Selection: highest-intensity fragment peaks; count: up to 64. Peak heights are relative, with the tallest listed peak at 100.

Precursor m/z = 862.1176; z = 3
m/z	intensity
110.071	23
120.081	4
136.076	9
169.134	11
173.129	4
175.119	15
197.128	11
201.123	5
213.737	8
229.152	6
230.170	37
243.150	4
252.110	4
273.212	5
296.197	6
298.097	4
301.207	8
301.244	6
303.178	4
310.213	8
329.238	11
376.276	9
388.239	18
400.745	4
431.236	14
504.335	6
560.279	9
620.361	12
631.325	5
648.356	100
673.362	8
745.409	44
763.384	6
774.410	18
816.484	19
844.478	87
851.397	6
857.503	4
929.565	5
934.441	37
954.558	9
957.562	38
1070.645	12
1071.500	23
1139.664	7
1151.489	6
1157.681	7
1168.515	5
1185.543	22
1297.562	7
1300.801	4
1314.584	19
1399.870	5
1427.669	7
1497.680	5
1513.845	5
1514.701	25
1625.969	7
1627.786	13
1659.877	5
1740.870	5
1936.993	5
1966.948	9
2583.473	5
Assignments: 175.119 y1, 303.178 y2, 431.236 y3, 560.279 y4, 673.362 y5, 774.410 y6, 934.441 y7, 1071.500 y8, 1185.543 y9, 1314.584 y10, 1427.669 y11, 1514.701 y12, 1627.786 y13, 1740.870 y14, 1936.993 y16, 301.207 b1, 388.239 b2, 648.356 b4, 745.409 b5, 844.478 b6, 957.562 b7, 1070.645 b8, 1157.681 b9, 1513.845 b12, 1168.515 y9-NH3, 1297.562 y10-NH3, 1497.680 y12-NH3, 1139.664 b9-H2O, 273.212 a1, 620.361 a4, 816.484 a6, 929.565 a7, 169.134 PV-CO internal, 173.129 LS-CO internal, 197.128 PV internal, 201.123 LS internal, 252.110 NH internal, 298.097 HC[Carbamidomethyl] internal, 310.213 PVI internal, 110.071 immonium H, 136.076 immonium Y, 230.170 tag ion
ID: [TMT6plex]-ASPYPVILSLENHC[Carbamidomethyl]TLEQQR, 0.99
Modifications: a TMT 6/10/11-plex tag on the N-terminus and carbamidomethylation on C14
Elemental formula: C110[13C]4H183N30[15N]O35S
Theoretical neutral mass: 2583.3318 Da
Precursor error: -0.3 ppm
Intensity explained: 84%
Protein match: 1-phosphatidylinositol 4,5-bisphosphate phosphodiesterase delta-1 (PLCD1, P51178)
Position in protein: 380-399
Taxon: Homo sapiens
Measured neutral mass: 2583.331 Da
Order taken from the database: P3-Y4

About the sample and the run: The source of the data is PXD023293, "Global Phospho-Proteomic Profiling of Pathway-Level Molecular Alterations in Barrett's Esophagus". This sample is of Homo sapiens origin. Sample conditions: material: esophageal biopsy; multiplexed: Barrett's esophagus, paired adjacent normal and non-Barrett's control biopsies. Peptides were produced with trypsin as the protease. Note that the instrument was Q Exactive HF-X. Peaks come from MaxQuant's processed lists, in which most multiply charged fragments are given as 1+.